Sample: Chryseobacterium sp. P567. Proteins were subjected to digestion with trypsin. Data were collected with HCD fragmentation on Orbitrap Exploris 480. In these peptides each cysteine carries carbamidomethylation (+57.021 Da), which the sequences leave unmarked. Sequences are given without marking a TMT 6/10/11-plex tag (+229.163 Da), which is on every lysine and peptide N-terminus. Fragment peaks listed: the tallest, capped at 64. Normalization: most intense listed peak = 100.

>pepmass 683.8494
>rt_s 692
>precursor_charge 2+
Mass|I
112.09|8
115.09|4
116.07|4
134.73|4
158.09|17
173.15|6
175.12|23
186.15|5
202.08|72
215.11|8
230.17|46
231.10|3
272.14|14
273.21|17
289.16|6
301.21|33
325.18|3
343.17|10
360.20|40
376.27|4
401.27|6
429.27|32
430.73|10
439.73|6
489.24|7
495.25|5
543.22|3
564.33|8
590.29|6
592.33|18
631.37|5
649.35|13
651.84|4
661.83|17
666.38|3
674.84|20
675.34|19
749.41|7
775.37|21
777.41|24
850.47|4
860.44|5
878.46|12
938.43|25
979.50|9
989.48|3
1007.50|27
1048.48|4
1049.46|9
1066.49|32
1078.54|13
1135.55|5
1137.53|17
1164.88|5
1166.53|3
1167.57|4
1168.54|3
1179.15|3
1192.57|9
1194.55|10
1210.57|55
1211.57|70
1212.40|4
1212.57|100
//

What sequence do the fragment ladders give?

The uncharged mass of the precursor at m/z 683.8494 (2+) is 1365.684 Da.

y ions in order from the C-terminus, measured from water plus a proton (19.018):
y1 175.12: +156.10 = R
y? 289.16: +114.04 = tentatively N, or G + G
y? 360.20: +71.04 = A
y? 489.24: +129.04 = E
y? 590.29: +101.05 = T
y? 775.37: +185.08 = a gap consistent with A + N, or G + Q
y? 938.43: +163.06 = Y
y? 1066.49: +128.06 = Q
From the final y ion to the full peptide (MH+): 300.20 = A with the terminal +229.16

The b-ion series, read from the N-terminus, with a start of 1.007 (one proton):
b1 301.21: +300.20 = A with the terminal +229.16
b2 429.27: +128.06 = Q
b3 592.33: +163.06 = Y
b4 649.35: +57.02 = G
b5 777.41: +128.06 = Q
b6 878.46: +101.05 = T
b7 1007.50: +129.04 = E
b8 1078.54: +71.04 = A
b9 1135.55: +57.01 = G
From the final b ion to the whole peptide (MH+ minus water): 213.13 = a gap consistent with G + R, or N + V

From b 1135.55, y 175.12 and the neutral mass: 57.03 = G

Assigned peptide AQYGQTEAGGR, theoretical mass 1365.684 Da.

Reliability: very strong
What each peak is:
230.17  cleaved tag
360.20  y4
301.21  b1
1066.49  y10
429.27  b2
1007.50  b7
938.43  y9
777.41  b5
175.12  y1
775.37  y8
674.84  precursor-H2O++
675.34  precursor-NH3++
592.33  b3
273.21  a1
158.09  y1-NH3
272.14  y3-NH3
649.35  b4
1078.54  b8
878.46  b6
343.17  y4-NH3
979.50  a7
1049.46  y10-NH3
564.33  a3
112.09  Imm-R-NH3
215.11  y2-NH3
489.24  y5
749.41  a5
590.29  y6
401.27  a2
289.16  y3
860.44  b6-H2O
1135.55  b9
1048.48  y10-H2O
850.47  a6
989.48  b7-H2O
231.10  int(TE)